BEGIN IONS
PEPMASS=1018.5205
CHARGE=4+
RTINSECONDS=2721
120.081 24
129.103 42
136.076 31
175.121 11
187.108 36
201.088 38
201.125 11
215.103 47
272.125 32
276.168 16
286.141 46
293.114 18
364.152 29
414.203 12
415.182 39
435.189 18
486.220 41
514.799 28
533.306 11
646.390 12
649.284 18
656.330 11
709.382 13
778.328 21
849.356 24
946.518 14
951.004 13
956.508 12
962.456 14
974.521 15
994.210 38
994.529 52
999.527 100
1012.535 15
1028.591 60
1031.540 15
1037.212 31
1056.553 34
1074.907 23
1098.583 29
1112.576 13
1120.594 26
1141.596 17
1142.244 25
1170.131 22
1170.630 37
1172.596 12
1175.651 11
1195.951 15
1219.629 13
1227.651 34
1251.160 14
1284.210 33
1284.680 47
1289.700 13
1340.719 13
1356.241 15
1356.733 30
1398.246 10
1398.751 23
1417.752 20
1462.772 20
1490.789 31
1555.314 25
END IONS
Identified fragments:
mz,ion
120.08,imm. F
136.08,imm. Y
175.12,y1
187.11,a2
201.09,internal AE
201.13,internal SL
215.10,b2
272.13,internal AEA
276.17,y2
286.14,b3
293.11,internal YE
364.15,internal EAY
415.18,b4
435.19,internal AEAY
486.22,b5
514.80,y8(2+)
533.31,y4
646.39,y5
649.28,b6
709.38,y12(2+)
778.33,b7
849.36,b8
951.00,y17(2+)
962.46,b9
999.53,y18(2+)
1028.59,y8
1037.21,y29(3+)
1056.55,y19(2+)
1074.91,y30(3+)
1098.58,y31(3+)
1120.59,y20(2+)
1141.60,y32(3+)
1170.13,y21(2+)
1170.63,y21(2+)+i
1175.65,y9
1195.95,y33(3+)
1219.63,y34(3+)
1227.65,y22(2+)
1289.70,y10
1340.72,y24(2+)
1398.25,y25(2+)
1398.75,y25(2+)+i
1417.75,y12
1490.79,y28(2+)
1555.31,y29(2+)
Suggested sequence: DVAEAYEAIEGGADIIDVKNPPEGSLGANFPWVIKETR [very strong]
Modifications: none | Chemical formula: C182H280N46O60 | Precursor error: +6.3 ppm | Matched intensity: 73% | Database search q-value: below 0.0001 | From protein: (5-formylfuran-3-yl)methyl phosphate synthase (mfnB, Q6LZC1) | Protein positions: 9-46 | Neutral mass: 4070.053 Da

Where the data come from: Organisms in this study: Nitratidesulfovibrio vulgaris str. Hildenborough and Methanococcus maripaludis S2. Sample details: treatment: monoculture; material: whole cells; medium: CCMA medium, anaerobic, 37 °C; time: stationary phase. Digestion enzyme: trypsin. Tandem mass spectra were obtained on Orbitrap Exploris 480 by means of HCD fragmentation.